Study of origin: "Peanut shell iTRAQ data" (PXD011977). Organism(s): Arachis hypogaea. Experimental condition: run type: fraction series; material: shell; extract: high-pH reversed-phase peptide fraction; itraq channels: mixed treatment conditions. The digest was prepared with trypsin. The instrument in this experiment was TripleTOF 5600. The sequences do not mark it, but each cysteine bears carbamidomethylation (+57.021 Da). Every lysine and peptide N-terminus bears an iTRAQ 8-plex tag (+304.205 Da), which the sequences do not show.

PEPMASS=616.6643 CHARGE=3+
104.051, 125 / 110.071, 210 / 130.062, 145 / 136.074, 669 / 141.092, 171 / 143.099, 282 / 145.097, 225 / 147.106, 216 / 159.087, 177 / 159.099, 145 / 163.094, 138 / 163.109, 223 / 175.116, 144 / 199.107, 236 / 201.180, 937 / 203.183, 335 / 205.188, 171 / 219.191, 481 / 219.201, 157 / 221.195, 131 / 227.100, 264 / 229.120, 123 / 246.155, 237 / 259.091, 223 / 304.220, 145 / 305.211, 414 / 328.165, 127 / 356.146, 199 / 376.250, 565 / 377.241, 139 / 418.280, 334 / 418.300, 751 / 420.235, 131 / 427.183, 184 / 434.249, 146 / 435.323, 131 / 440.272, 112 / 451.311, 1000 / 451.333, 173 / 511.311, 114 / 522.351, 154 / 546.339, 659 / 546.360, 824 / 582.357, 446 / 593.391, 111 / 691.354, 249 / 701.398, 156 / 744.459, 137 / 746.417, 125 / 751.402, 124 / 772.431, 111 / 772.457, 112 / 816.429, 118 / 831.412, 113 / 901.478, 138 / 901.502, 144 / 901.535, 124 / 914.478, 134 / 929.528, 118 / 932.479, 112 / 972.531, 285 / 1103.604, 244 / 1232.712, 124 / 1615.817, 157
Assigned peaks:
  104.051 immonium M
  136.074 immonium Y
  356.146 internal PEE
  418.300 b(1)
  427.183 internal PEEA
  546.360 b(2)
  582.357 y(2)
  744.459 a(4)
  772.457 b(4)
  901.502 b(5)
  972.531 b(6)
Putative peptide: LQPEEAMYMK (almost certain, 99%)
Elemental formula: C68[13C]14H134N18[15N]2O23S2
Mass error: -3.9 ppm
Share of listed intensity explained: 24%
Backbone bonds with an ion: 6 of 9
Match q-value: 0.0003
Residues whose order the peaks leave open: P3-E4, M7-Y8, M9-K10